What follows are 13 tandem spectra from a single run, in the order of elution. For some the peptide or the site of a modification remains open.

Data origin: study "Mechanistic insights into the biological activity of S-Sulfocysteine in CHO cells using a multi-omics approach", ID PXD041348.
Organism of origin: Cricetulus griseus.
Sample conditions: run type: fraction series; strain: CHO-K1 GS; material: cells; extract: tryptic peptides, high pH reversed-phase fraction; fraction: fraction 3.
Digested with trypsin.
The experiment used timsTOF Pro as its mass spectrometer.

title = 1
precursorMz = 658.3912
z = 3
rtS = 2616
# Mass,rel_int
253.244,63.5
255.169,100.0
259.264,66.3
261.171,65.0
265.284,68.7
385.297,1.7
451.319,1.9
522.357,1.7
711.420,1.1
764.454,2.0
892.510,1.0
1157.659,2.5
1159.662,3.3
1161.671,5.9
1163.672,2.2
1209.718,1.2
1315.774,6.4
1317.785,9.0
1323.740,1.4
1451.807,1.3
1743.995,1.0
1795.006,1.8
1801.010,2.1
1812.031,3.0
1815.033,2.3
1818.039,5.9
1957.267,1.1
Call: [TMTpro]-K[TMTpro]GEGTQNQAK[TMTpro]
Match confidence: 90%
Other contenders: nothing close
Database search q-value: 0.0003
Fragment ions: y1 (451.319), y2 (522.357), y4 (764.454), y5 (892.510), b6 (1209.718), b7 (1323.740), b8 (1451.807)

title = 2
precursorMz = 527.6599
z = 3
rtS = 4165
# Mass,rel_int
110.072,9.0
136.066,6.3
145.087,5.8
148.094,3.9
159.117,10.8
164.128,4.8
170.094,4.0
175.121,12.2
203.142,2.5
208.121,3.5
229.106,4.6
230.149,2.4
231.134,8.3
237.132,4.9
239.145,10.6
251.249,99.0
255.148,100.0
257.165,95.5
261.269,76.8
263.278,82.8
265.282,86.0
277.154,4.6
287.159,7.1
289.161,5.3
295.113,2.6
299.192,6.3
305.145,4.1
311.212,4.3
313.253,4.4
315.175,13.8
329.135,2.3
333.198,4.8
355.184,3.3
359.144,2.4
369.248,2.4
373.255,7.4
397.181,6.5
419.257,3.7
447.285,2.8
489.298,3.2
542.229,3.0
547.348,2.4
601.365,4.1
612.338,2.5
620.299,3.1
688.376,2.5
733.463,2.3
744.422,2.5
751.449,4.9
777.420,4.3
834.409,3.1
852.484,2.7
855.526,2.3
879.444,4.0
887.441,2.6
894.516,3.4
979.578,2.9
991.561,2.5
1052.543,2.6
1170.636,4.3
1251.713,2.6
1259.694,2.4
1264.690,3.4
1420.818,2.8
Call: [TMTpro]-NK[TMTpro]ELDVVR
Match confidence: 95%
Other contenders: nothing close
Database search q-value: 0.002
Fragment ions: y1 (175.121), y2-NH3 (257.165), y3 (373.255), b1 (419.257), b4++ (547.348), y5 (601.365)

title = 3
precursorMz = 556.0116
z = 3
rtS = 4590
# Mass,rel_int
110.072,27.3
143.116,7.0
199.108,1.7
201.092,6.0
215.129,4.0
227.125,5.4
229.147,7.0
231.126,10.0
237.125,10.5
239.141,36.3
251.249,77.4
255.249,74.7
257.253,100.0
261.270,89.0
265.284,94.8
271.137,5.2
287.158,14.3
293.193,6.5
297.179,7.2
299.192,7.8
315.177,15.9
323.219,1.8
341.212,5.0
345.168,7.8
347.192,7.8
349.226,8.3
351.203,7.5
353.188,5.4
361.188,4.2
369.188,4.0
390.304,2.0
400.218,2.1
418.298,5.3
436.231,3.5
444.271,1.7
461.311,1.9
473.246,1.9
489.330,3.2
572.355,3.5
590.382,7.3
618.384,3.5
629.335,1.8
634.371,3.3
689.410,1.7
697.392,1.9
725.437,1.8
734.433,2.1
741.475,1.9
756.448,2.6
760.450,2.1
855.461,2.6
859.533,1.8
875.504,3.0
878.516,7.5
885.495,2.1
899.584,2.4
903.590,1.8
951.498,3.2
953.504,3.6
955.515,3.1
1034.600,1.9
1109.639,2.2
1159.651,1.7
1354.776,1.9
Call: [TMTpro]-LAEAAVAEK[TMTpro]R
Match confidence: 90%
Other contenders: nothing close
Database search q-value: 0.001
Fragment ions: a1 (390.304), b1 (418.298), b2 (489.330), a3 (590.382), b3 (618.384), b4 (689.410), b5 (760.450), b6 (859.533)

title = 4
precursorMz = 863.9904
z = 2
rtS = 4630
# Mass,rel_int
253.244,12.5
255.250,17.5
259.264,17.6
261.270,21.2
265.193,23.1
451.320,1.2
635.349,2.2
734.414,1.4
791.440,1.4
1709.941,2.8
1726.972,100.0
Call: [TMTpro]-C[Carbamidomethyl]AVVGNSGNLK[TMTpro]
Match confidence: 90%
Other contenders: nothing close
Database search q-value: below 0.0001
Fragment ions: y1 (451.320), b3 (635.349), b4 (734.414), b5 (791.440), p (1726.972)

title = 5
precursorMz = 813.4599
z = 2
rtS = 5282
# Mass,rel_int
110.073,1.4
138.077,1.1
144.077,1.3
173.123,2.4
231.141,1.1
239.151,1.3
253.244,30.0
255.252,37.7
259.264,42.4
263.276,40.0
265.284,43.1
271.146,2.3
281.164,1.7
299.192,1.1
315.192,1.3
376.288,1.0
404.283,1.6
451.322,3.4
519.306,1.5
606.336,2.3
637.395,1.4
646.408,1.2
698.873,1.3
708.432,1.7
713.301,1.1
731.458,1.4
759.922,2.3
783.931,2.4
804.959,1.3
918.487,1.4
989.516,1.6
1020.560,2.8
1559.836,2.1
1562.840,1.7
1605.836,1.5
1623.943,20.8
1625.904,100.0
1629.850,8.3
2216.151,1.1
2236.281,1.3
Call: [TMTpro]-VDSPGSAAWK[TMTpro]
Match confidence: 90%
Other contenders: nothing close
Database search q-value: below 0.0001 | Protein's organism: Cricetulus griseus
Fragment ions: a1 (376.288), b1 (404.283), y1 (451.322), b2 (519.306), b3 (606.336), y2 (637.395), y3 (708.432), p-NH3++ (804.959), b7 (918.487), b8 (989.516), y7 (1020.560), p (1625.904)

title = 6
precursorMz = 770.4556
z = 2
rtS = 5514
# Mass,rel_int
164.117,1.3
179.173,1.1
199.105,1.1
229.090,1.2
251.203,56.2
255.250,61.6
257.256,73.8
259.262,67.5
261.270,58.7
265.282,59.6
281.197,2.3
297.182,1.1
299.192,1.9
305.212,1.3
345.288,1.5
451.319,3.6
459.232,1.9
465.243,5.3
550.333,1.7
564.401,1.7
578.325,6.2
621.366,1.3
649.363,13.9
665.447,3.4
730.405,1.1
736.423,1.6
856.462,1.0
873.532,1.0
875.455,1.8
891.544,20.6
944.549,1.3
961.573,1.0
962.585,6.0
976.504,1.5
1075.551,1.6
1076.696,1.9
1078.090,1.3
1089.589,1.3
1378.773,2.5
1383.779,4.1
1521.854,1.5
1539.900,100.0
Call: [TMTpro]-C[Carbamidomethyl]IAPETLK[TMTpro]
Match confidence: 90%
Other contenders: nothing close
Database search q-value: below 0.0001 | Protein's organism: Cricetulus griseus
Fragment ions: intact tag (305.212), y1 (451.319), b1 (465.243), a2 (550.333), y2 (564.401), b2 (578.325), a3 (621.366), b3 (649.363), y3 (665.447), y5-H2O (873.532), b5 (875.455), y5 (891.544), y6 (962.585), b6 (976.504), b7 (1089.589), p (1539.900)

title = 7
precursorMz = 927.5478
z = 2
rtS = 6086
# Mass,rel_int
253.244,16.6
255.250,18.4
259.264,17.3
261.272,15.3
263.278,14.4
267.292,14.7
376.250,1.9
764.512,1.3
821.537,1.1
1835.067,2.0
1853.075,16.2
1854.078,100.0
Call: [TMTpro]-APSSSAVEGSLLK[TMTpro]
Match confidence: 90%
Other contenders: nothing close
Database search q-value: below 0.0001
Fragment ions: b1 (376.250), y4 (764.512), y5 (821.537), p (1854.078)

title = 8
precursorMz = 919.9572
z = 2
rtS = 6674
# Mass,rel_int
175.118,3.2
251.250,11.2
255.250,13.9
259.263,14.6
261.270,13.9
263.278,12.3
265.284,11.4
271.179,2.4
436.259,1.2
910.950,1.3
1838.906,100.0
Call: [TMTpro]-MTFSEYPYNNLR
Match confidence: 60%
Other contenders: nothing close
Fragment ions: y1 (175.118), y2-NH3 (271.179), b1 (436.259), p-H2O++ (910.950), p (1838.906)

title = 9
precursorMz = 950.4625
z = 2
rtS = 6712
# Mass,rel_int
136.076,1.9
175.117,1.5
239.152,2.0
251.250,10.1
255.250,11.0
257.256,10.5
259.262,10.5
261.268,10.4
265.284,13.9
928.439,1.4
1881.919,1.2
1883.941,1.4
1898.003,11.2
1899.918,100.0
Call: [TMTpro]-YGYGLDSGFC[Carbamidomethyl]TISR
Match confidence: 60%
Other contenders: nothing close
Fragment ions: Y immonium (136.076), y1 (175.117), p (1899.918)

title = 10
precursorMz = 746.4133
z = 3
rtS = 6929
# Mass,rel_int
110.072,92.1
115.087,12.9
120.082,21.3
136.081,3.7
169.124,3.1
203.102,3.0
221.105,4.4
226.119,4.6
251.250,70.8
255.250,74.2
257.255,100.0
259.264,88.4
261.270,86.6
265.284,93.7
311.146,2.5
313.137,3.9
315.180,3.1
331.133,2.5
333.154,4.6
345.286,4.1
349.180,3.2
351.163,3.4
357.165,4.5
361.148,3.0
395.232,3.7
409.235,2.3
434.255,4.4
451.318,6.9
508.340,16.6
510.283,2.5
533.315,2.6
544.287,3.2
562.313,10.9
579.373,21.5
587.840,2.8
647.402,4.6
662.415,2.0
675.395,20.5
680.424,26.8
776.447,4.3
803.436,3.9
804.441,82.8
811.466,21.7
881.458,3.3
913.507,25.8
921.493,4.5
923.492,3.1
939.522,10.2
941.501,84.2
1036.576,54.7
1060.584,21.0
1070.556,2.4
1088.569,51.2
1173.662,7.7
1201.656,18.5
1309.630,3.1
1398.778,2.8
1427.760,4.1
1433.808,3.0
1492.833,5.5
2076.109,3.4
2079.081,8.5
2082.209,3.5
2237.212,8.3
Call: [TMTpro]-EQIEHFIPQMTAGK[TMTpro]
Match confidence: 99%
Other contenders: nothing close
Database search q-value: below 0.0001
Fragment ions: H immonium (110.072), F immonium (120.082), int(PQ) (226.119), b1 (434.255), y1 (451.318), y2 (508.340), y7-NH3++ (510.283), b2 (562.313), y3 (579.373), a3 (647.402), y4-H2O (662.415), b3 (675.395), y4 (680.424), a4 (776.447), b4 (804.441), y5 (811.466), a5 (913.507), b5-H2O (923.492), y6 (939.522), b5 (941.501), y7 (1036.576), b6-H2O (1070.556), b6 (1088.569), a7 (1173.662), b7 (1201.656), p (2237.212)

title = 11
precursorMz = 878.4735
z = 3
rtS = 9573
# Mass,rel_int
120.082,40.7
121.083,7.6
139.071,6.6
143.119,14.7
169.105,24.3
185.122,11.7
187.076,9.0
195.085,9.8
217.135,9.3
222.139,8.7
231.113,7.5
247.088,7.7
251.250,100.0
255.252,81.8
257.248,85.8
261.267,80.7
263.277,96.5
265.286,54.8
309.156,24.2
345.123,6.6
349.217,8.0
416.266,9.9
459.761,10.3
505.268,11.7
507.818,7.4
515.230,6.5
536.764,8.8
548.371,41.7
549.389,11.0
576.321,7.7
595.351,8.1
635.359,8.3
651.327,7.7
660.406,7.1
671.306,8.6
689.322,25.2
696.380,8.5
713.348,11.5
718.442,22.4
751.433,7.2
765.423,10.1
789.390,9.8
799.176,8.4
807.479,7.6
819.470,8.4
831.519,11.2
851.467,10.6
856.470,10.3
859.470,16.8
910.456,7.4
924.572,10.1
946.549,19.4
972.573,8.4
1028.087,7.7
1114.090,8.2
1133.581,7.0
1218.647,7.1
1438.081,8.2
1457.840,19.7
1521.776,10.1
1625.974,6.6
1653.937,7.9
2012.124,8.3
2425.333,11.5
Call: [TMTpro]-VNSLLDGTFSAEMLSSEPK[TMTpro]
Match confidence: 90%
Other contenders: nothing close
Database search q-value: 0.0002 | Protein's organism: Cricetulus griseus
Fragment ions: F immonium (120.082), y2 (548.371), b4 (718.442), b5 (831.519), y5 (851.467), b6 (946.549), b12-NH3 (1521.776)

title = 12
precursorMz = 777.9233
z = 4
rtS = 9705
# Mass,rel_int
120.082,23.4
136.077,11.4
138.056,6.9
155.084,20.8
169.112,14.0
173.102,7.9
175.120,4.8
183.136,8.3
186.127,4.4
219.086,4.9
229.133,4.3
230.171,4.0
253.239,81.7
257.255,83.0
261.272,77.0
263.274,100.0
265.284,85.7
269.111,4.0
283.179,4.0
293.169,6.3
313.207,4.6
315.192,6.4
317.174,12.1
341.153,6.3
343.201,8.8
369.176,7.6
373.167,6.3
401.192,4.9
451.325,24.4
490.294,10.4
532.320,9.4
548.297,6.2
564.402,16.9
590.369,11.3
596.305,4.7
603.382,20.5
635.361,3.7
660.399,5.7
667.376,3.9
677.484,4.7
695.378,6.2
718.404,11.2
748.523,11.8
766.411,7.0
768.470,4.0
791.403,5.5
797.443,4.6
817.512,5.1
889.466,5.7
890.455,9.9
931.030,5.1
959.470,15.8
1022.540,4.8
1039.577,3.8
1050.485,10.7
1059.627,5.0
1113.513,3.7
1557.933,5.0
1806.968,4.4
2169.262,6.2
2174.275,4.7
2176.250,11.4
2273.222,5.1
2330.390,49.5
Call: [TMTpro]-NAIDDGC[Carbamidomethyl]VVPGAGAIEVAM[Oxidation]AEALIK[TMTpro]
Match confidence: 90%
Other contenders: nothing close
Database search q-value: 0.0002 | Protein's organism: Cricetulus griseus
Fragment ions: y1 (451.325), b2 (490.294), y2 (564.402), b3 (603.382), y3 (677.484), b4 (718.404), y4 (748.523), b6 (890.455), y16++ (931.030), b7 (1050.485)

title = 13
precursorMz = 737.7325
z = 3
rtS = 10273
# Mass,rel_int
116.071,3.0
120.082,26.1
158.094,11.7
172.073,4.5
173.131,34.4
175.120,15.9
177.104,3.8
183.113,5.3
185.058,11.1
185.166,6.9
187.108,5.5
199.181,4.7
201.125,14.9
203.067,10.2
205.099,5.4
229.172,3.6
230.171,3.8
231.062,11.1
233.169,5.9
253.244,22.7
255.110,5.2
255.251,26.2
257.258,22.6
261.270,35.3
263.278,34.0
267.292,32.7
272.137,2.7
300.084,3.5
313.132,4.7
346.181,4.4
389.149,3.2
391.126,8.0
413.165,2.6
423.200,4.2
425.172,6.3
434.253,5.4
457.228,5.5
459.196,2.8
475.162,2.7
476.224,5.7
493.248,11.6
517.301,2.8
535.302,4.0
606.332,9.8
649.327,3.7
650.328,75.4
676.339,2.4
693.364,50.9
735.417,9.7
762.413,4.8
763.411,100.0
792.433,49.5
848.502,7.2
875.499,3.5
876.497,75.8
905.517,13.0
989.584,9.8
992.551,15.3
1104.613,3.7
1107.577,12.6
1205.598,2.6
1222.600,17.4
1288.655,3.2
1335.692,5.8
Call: [TMTpro]-ETDLLLDDSLVSLFGNR
Match confidence: 99%
Other contenders: nothing close
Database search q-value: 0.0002 | Protein's organism: Cricetulus griseus
Fragment ions: F immonium (120.082), y1-NH3 (158.094), y1 (175.120), int(VS) (187.108), int(DS) (203.067), int(DD) (231.062), y2-NH3 (272.137), y3 (346.181), b1 (434.253), int(LLDD) (457.228), y4-NH3 (476.224), y4 (493.248), b2 (535.302), y5 (606.332), b3 (650.328), y6-NH3 (676.339), y6 (693.364), a4 (735.417), b4 (763.411), y7 (792.433), a5 (848.502), b5 (876.497), y8 (905.517), b6 (989.584), y9 (992.551), b7 (1104.613), y10 (1107.577), y11 (1222.600), b9-H2O (1288.655), y12 (1335.692)